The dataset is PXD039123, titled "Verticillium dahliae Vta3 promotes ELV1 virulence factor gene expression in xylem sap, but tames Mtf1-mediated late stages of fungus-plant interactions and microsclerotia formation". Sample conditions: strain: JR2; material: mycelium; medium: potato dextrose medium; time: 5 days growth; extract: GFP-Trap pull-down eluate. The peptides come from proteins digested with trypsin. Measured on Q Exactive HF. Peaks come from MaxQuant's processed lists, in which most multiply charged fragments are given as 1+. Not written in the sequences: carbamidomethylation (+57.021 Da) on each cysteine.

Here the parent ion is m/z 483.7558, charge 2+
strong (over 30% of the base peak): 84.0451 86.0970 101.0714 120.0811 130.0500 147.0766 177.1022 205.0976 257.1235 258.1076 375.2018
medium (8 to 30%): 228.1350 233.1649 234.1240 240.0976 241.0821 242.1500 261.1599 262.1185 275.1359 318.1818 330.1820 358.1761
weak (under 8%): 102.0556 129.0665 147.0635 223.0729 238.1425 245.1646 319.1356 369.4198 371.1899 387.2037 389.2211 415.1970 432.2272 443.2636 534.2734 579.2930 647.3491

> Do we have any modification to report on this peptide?
No modification to report.

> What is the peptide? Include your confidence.
* GFLNFLQQ: 0.99

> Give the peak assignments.
ion	m/z
y1 +Q	147.08
y2 +Q	275.14
b2 +GF	205.10
b3 +L	318.18
b4 +N	432.23
b5 +F	579.29
y1-H2O	129.07
y1-NH3	130.05
y2-H2O	257.12
y2-NH3	258.11
y3-NH3	371.19
b4-NH3	415.20
a2	177.10
int LN	228.14
int FL-CO	233.16
int NF-CO	234.12
int LQ	242.15
int FL	261.16
int NF	262.12
int FLN	375.20
int FLQ	389.22
imm(Q-NH3)	84.05
imm(L/I)	86.10
imm(Q)	101.07
imm(F)	120.08

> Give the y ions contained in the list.
y1 and y2.

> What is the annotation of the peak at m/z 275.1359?
That's y2 at m/z 275.1359, in other words the last 2 residues (QQ), charge 1+.

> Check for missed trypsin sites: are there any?
None were missed.

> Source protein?
Glutamine amidotransferase domain-containing protein (BJF96_g8349, A0AA44WCG6), residues 246 to 253 (not unique: other genes encoding it, 1).